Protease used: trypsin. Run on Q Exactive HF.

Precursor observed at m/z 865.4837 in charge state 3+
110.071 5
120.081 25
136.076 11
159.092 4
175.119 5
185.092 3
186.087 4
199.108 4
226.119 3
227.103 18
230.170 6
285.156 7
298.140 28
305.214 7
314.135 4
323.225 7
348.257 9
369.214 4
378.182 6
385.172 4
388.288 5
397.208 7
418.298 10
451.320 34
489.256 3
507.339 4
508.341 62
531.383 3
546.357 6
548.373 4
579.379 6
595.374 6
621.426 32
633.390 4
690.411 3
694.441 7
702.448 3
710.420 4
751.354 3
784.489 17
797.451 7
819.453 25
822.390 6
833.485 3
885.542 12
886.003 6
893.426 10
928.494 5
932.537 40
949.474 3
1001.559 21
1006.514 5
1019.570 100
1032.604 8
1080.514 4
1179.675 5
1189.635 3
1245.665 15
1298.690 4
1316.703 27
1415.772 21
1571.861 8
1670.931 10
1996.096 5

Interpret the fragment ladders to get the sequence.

At charge 3+, a precursor m/z of 865.4837 gives a neutral mass of 2593.429 Da.

y ladder, read from the C-terminal end, beginning with water plus a proton (19.018):
y1 451.320: +432.302 = K(+304.21)
y2 508.341: +57.021 = G
y3 621.426: +113.085 = L/I
y4 784.489: +163.063 = Y
y5 885.542: +101.053 = T
y6 1032.604: +147.062 = F
y7 1179.675: +147.071 = F
End of the y ladder to MH+: 1414.76 = a gap, left open

The b series is read from the N-terminus and starts from a proton (1.007):
b1 418.298: +417.291 = L/I with the terminal +304.21
b2 546.357: +128.059 = Q
b3 633.390: +87.033 = S
b4 690.411: +57.021 = G
b5 819.453: +129.042 = E
b6 932.537: +113.084 = L/I
b7 1019.570: +87.033 = S
b9 1245.665: +226.095 = a mass that would fit E + P
b10 1316.703: +71.038 = A
b11 1415.772: +99.069 = V

The steps fix [+304.2071]-LQSGELS(226.095 Da)AVFFTYLGK[+304.2071], where a mass stands for residues that they leave open. I and L are not distinguished.

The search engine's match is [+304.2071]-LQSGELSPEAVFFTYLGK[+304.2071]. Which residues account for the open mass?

PE accounts for the 226.095 gap (calc. 226.095).
Whole peptide: calculated 2593.429 Da, measured 2593.429.

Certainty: 0.99
Fragment assignments: 120.081 imm(F) | 136.076 imm(Y) | 185.092 int SP | 199.108 int PE-CO | 227.103 int PE | 298.140 int PEA | 305.214 whole tag | 314.135 int SPE | 385.172 int SPEA | 397.208 int PEAV | 418.298 b1 | 451.320 y1 | 508.341 y2 | 546.357 b2 | 621.426 y3 | 633.390 b3 | 690.411 b4 | 784.489 y4 | 819.453 b5 | 885.542 y5 | 932.537 b6 | 1001.559 b7-H2O | 1019.570 b7 | 1032.604 y6 | 1179.675 y7 | 1245.665 b9 | 1298.690 b10-H2O | 1316.703 b10 | 1415.772 b11